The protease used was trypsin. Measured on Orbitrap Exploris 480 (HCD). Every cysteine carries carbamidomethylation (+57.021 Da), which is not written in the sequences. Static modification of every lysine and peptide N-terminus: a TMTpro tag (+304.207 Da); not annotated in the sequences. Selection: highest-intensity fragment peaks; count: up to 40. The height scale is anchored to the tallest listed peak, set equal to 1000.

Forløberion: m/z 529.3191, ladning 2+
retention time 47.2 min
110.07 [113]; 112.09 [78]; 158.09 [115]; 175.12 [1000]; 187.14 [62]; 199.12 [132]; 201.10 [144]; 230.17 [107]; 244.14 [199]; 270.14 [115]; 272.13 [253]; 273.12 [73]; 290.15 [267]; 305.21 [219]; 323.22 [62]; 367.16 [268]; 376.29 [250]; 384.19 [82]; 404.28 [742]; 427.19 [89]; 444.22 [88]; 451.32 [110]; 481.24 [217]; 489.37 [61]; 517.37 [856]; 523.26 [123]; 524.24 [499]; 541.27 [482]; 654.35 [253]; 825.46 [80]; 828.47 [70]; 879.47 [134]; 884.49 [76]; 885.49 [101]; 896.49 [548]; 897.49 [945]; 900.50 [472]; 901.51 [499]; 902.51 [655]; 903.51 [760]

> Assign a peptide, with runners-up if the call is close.
VLPPGN[Deamidated]R
Chance of being right: 0.98

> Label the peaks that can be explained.
112.09: R-NH3 immonium
158.09: y1-NH3
175.12: y1
272.13: y2-H2O
273.12: y2-NH3
290.15: y2
305.21: intact tag
367.16: internal PPGN[Deamidated]
376.29: a1
404.28: b1
427.19: y4-NH3
444.22: y4
489.37: a2
517.37: b2
524.24: y5-NH3
541.27: y5
654.35: y6